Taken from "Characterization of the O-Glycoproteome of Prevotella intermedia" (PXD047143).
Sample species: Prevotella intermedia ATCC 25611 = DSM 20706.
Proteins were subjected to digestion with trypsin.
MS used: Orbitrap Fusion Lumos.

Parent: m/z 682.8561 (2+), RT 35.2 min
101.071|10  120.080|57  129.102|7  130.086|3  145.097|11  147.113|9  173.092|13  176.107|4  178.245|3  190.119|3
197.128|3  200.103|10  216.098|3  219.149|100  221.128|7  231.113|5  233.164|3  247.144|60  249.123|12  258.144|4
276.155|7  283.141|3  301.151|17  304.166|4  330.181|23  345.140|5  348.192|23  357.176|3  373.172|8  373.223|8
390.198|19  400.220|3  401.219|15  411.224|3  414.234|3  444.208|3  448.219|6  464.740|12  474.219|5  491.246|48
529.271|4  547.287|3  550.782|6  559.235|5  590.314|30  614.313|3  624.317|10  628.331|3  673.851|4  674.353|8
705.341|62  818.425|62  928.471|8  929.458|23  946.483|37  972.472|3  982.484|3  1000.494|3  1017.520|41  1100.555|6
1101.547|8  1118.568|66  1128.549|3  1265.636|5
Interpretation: VFTAQIDVTNEK (confident)
Modified residues: none; Formula: C60H97N15O21; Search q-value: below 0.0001; Residues the ladder does not order: none
Assigned peaks: 101.071 is Q immonium; 120.080 is F immonium; 129.102 is y1-H2O; 130.086 is y1-NH3; 145.097 is int. TA-CO; 147.113 is y1; 173.092 is int. TA; 200.103 is int. AQ; 216.098 is int. TN; 219.149 is a2; 221.128 is int. FT-CO; 231.113 is int. FT-H2O; 247.144 is b2; 249.123 is int. FT; 258.144 is y2-H2O; 276.155 is y2; 283.141 is int. TAQ-H2O; 301.151 is int. TAQ; 330.181 is b3-H2O; 345.140 is int. TNE; 348.192 is b3; 357.176 is int. QID; 373.172 is y3-NH3; 390.198 is y3; 401.219 is b4-H2O; 414.234 is int. TAQI; 444.208 is int. VTNE; 448.219 is int. FTAQ; 464.740 is y8-H2O++; 474.219 is y4-NH3; 491.246 is y4; 547.287 is b5; 550.782 is y10-H2O++; 590.314 is y5; 624.317 is y11-H2O++; 673.851 is precursor-H2O++; 705.341 is y6; 818.425 is y7; 928.471 is y8-H2O; 929.458 is y8-NH3; 946.483 is y8; 1000.494 is y9-NH3; 1017.520 is y9; 1100.555 is y10-H2O; 1101.547 is y10-NH3; 1118.568 is y10; 1265.636 is y11